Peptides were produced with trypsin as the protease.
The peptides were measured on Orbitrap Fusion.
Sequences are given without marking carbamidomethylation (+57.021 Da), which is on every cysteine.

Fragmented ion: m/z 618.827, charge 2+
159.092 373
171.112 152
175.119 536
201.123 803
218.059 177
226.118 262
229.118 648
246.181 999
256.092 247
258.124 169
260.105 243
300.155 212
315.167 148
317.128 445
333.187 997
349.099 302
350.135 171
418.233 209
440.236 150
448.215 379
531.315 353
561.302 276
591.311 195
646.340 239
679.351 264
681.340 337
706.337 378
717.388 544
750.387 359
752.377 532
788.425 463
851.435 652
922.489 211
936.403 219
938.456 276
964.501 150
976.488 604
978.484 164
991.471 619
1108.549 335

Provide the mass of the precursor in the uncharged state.
1235.639 Da [(m/z − 1.00728) × 2].

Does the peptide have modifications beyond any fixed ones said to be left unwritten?
The answer is no.

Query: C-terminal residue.
Lysine, written K.

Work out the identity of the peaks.
246.181 is y2 +VK, 418.233 is y4 +GD, 531.315 is y5 +I, 646.340 is y6 +D, 922.489 is y8 +YI, 1108.549 is y10 +GE, 315.167 is b3 +KGE, 591.311 is b5 +YI, 706.337 is b6 +D, 991.471 is b9 +IGD, 350.135 is GEY internal

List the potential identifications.
1. KGEYIDIGDVK: 99%

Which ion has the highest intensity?
m/z 246.181: y2, the last 2 residues (VK), charge 1+.

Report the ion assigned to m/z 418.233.
It is y4 at m/z 418.233: the last 4 residues (GDVK), charge 1+.

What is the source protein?
Mechanosensitive ion channel family protein (SPO0557, Q5LVY7, Ruegeria pomeroyi), residues 629 to 639.